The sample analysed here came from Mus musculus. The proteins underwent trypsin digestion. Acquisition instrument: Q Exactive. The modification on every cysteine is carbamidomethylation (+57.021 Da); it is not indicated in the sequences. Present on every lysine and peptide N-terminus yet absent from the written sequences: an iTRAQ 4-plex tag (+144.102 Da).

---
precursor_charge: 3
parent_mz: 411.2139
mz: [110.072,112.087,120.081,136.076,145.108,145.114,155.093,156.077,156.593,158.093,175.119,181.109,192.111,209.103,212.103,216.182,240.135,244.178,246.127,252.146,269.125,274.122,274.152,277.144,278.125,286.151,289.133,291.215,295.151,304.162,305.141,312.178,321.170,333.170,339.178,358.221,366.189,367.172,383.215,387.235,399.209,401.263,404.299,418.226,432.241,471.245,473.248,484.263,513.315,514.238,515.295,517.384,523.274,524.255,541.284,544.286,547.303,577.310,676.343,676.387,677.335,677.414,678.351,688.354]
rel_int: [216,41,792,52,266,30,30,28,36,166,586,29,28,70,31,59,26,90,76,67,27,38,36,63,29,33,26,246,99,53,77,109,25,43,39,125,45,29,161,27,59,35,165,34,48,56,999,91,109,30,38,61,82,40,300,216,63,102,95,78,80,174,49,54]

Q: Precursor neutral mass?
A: 1230.620 Da. Working: subtract the proton mass 1.00728 from the m/z, then multiply by 3.

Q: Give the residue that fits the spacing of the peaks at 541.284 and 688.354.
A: For a gap of 147.070, the match is phenylalanine (F), with residue mass 147.068.

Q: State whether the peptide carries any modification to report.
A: No, nothing to report.

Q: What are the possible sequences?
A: VNDAFGTAHR
P(correct): 0.99
Alternative assignments: none in contention

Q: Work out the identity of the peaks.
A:
175.119 → y1
312.178 → y2
156.593 → y2^2
383.215 → y3
192.111 → y3^2
484.263 → y4
541.284 → y5
688.354 → y6
244.178 → b1
358.221 → b2
473.248 → b3
544.286 → b4
158.093 → y1-NH3
295.151 → y2-NH3
366.189 → y3-NH3
523.274 → y5-H2O
524.255 → y5-NH3
216.182 → a1
181.109 → int. AH-CO
209.103 → int. AH
367.172 → int. GTAH
110.072 → imm H
112.087 → imm R-NH3
120.081 → imm F
145.108 → intact tag

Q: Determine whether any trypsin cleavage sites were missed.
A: The peptide contains none.

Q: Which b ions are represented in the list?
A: b1, b2, b3 and b4.

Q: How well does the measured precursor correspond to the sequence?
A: A theoretical m/z of 411.2148 puts the error at -2.3 ppm.

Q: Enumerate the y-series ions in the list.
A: y1, y2, y3, y4, y5 and y6.